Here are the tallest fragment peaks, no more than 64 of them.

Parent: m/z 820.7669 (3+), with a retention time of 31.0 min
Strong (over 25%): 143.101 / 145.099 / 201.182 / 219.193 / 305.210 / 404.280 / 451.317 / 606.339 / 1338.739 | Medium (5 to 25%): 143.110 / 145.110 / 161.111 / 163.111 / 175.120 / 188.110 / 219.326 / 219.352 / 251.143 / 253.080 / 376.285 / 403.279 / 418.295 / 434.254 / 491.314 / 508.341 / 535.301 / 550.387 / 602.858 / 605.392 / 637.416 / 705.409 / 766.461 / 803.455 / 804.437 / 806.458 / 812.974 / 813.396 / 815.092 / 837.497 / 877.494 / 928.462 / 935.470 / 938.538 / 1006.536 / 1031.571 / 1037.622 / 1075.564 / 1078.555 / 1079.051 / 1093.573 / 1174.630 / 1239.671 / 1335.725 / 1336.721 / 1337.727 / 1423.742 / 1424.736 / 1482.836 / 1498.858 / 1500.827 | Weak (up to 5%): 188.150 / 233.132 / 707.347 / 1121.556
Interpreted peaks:
y1: 451.317
y3: 605.392
parent-NH3^3: 815.092
b13^2: 928.462
y8^2: 602.858
b4: 813.396
b2: 535.301
y7-NH3: 1031.571
y2-NH3: 491.314
y2: 508.341
Peptide: [+304.2054]-TEYDNTIDRESLNPGK[+304.2054], 0.90
PTMs: an iTRAQ 8-plex tag on the N-terminus and an iTRAQ 8-plex tag on K16
Elemental formula: C91[13C]14H170N28[15N]2O37
Mass error: +1.4 ppm
Explained intensity: 11%
Bond coverage: 6 of 15
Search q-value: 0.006
Neutral mass: 2459.279 Da
Residues the ladder does not order: T1-E2, Y3-D4, N5-D8, R9-N13

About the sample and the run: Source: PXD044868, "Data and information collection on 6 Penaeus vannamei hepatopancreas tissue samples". Source organism: Penaeus vannamei. Recorded for this sample: material: hepatopancreas; treatment: white spot syndrome virus infection; time: 12 h post infection. The proteins had been digested by trypsin. The instrument was Q Exactive HF.